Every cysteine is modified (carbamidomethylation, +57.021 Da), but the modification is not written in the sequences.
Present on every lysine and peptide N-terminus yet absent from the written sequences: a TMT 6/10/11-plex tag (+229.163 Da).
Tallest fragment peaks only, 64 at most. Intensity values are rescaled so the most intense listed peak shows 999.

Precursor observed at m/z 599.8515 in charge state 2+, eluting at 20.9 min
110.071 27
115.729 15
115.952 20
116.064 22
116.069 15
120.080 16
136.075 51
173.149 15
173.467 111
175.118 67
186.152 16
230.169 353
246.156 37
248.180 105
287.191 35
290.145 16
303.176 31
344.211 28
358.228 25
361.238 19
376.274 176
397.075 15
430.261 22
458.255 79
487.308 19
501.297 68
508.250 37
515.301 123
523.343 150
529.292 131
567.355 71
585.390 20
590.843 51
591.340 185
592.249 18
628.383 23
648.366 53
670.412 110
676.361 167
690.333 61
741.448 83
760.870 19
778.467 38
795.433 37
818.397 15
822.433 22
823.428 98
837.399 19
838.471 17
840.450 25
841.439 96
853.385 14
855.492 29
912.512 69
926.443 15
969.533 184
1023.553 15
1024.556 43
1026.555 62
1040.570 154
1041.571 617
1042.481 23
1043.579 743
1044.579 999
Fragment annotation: y1 = 376.274, y2 = 523.343, y3 = 670.412, y4 = 741.448, y5 = 855.492, y6 = 912.512, b1 = 287.191, b2 = 344.211, b3 = 458.255, b4 = 529.292, b5 = 676.361, b6 = 823.428, y5-NH3 = 838.471, a3 = 430.261, a4 = 501.297, a5 = 648.366, a6 = 795.433, prec-H2O²⁺ = 590.843, prec-NH3²⁺ = 591.340, imm. F = 120.080, whole tag = 230.169
Assignment: GGNAFFK, 99%
Formula: C51[13C]8H89N11[15N]2O13
Error: -2.3 ppm
Intensity explained: 32%
Cleavages seen: 6 of 6
Protein match: Crh-like protein (CTHT_0040700, G0SA20)
Taxon: Chaetomium thermophilum
Observed mass: 1197.688 Da
Residues the ladder does not order: none

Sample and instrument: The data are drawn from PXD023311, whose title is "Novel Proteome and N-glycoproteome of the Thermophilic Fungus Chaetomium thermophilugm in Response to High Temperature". Sample origin: Thermochaetoides thermophila. Proteins were digested with trypsin. How were the spectra acquired? On Q Exactive Plus, using HCD.